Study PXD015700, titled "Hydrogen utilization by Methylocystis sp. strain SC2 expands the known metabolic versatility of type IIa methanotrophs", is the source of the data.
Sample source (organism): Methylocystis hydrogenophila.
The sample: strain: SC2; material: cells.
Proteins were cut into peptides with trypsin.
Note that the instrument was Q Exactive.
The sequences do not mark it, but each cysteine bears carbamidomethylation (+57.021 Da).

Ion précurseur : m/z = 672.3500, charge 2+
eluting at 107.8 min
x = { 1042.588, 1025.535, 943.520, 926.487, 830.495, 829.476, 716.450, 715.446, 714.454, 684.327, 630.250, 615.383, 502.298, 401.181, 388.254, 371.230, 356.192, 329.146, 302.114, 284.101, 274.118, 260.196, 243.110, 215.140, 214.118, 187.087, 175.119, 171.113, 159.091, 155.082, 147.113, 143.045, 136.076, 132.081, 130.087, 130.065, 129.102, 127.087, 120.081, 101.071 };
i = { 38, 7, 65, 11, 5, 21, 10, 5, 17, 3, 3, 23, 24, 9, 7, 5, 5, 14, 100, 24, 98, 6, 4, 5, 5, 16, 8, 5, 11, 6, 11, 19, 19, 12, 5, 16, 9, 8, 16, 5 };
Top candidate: DWVNDVLNQLK
Estimated confidence: 99%
PTMs: none
Precursor mass error: -2.0 ppm
Neutral mass: 1342.685 Da
Fragment assignments: 147.113 (y1 +K), 260.196 (y2 +L), 388.254 (y3 +Q), 502.298 (y4 +N), 615.383 (y5 +L), 714.454 (y6 +V), 829.476 (y7 +D), 943.520 (y8 +N), 1042.588 (y9 +V), 302.114 (b2 +DW), 401.181 (b3 +V), 630.250 (b5 +ND), 129.102 (y1-H2O), 130.087 (y1-NH3), 371.230 (y3-NH3), 926.487 (y8-NH3), 284.101 (b2-H2O), 274.118 (a2), 214.118 (internal-VN), 243.110 (internal-NQ), 329.146 (internal-VND), 356.192 (internal-LNQ), 101.071 (imm(Q)), 159.091 (imm(W))